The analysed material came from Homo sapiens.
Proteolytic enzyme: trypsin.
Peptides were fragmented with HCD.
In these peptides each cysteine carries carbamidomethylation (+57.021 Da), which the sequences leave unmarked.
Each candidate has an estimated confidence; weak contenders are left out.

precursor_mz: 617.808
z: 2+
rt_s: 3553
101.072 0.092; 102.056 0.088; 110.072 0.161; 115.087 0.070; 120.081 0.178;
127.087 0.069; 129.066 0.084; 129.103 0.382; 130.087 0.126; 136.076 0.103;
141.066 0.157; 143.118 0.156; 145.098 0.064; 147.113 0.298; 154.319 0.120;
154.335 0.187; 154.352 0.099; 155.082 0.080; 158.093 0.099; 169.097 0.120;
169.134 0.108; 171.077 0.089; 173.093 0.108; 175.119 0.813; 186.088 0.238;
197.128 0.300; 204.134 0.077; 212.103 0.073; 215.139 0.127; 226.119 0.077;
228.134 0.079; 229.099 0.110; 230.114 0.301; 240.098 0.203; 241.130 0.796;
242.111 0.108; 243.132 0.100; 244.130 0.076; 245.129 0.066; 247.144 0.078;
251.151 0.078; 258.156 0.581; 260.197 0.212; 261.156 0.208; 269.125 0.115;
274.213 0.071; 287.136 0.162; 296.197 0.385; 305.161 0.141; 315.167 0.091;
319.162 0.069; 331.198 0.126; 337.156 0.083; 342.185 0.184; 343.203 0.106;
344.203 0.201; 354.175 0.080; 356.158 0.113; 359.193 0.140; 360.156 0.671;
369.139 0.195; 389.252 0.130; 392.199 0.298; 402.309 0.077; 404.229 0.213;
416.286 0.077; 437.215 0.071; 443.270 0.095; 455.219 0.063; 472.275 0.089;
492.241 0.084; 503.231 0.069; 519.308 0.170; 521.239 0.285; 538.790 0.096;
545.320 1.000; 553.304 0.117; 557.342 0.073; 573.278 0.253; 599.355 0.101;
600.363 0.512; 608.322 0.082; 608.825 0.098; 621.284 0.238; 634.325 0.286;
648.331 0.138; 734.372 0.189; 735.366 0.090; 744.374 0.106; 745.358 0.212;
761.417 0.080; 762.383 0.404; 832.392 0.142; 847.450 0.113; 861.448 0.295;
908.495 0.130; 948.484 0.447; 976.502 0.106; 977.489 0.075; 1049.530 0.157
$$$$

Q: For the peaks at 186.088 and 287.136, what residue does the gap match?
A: The gap amounts to 101.048; the matching residue is threonine (T) at residue mass 101.048.

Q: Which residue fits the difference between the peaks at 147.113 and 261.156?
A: The interval measures 114.043 and matches asparagine (N), residue mass 114.043.

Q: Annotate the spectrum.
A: 147.11 y1 +K | 261.16 y2 +N | 392.20 y3 +M | 521.24 y4 +E | 634.33 y5 +I | 762.38 y6 +Q | 861.45 y7 +V | 948.48 y8 +S | 1049.53 y9 +T | 186.09 b3 +GGA | 287.14 b4 +T | 129.10 y1-H2O | 130.09 y1-NH3 | 244.13 y2-NH3 | 503.23 y4-H2O | 744.37 y6-H2O | 745.36 y6-NH3 | 269.13 b4-H2O | 356.16 b5-H2O | 158.09 a3 | 212.10 int. GAT-H2O | 230.11 int. GAT | 315.17 int. SVQ | 359.19 int. ATSV | 101.07 immonium Q | 102.06 immonium E

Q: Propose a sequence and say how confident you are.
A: GGATSVQIEMNK
Confidence: 99%